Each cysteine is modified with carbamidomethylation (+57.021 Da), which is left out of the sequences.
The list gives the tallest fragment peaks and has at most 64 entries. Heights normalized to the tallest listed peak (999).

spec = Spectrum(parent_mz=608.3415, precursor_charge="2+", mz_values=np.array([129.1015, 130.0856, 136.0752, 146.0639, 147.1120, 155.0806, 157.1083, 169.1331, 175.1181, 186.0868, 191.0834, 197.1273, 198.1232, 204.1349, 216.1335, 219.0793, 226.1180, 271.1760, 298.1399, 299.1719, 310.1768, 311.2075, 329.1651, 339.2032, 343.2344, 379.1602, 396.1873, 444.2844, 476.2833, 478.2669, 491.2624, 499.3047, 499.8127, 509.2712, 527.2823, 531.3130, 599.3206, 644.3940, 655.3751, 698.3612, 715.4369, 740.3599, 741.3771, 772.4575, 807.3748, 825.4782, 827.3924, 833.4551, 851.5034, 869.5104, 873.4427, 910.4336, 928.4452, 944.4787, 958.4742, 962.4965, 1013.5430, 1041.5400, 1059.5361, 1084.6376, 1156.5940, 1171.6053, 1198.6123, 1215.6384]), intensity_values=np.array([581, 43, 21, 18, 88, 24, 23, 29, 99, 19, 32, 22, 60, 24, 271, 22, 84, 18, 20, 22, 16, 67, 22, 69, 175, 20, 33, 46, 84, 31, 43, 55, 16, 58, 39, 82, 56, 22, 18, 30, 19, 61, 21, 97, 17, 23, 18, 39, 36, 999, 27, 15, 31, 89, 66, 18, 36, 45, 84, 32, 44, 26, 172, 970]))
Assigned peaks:
y1 +K	147.1120
y3 +PV	343.2344
y4 +T	444.2844
y5 +S	531.3130
y6 +I	644.3940
y7 +A	715.4369
y8 +G	772.4575
y9 +P	869.5104
y10 2+ +K	499.3047
y11 +S	1084.6376
b2 +MS	219.0793
b9	873.4427
y1-H2O	129.1015
y1-NH3	130.0856
y9-H2O	851.5034
b3-H2O	329.1651
a2	191.0834
int PGA	226.1180
int PGAI	339.2032
int PGAIST	527.2823
Hits:
1. MSKPGAISTPVK (prob. 0.99)
Mods: none | Theoretical neutral mass: 1214.6693 Da | Observed mass: 1214.668 Da

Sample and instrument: Organisms in this study: Homo sapiens and Mus musculus. Sample conditions: material: testis lysate; treatment: anti-WSB2 pull-down. Digestion was done with trypsin. What were the spectra measured on? Orbitrap Fusion Lumos. Charge deconvolution was applied to those fragments whose charge was readable.